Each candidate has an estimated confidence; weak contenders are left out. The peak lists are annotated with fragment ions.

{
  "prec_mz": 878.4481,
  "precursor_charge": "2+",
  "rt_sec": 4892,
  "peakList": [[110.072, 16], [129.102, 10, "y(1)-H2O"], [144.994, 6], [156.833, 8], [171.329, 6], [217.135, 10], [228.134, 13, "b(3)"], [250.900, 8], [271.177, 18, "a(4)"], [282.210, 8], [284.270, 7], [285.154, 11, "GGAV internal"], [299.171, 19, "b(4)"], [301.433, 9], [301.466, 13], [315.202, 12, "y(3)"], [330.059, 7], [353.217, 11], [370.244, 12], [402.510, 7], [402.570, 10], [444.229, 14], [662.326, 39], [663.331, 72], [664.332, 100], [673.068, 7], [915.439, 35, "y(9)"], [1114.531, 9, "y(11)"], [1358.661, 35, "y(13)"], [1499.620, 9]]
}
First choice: LGGAVPFAQPEGSTEPAK (90%)
Formula: C78H122N20O26
Precursor error: -1.3 ppm
Matched intensity: 30%
Cleavages seen: 6 of 17
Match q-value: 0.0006

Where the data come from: Species sampled: Sus scrofa domesticus. Cleavage enzyme: trypsin. MS/MS on Q Exactive HF, fragmentation by HCD.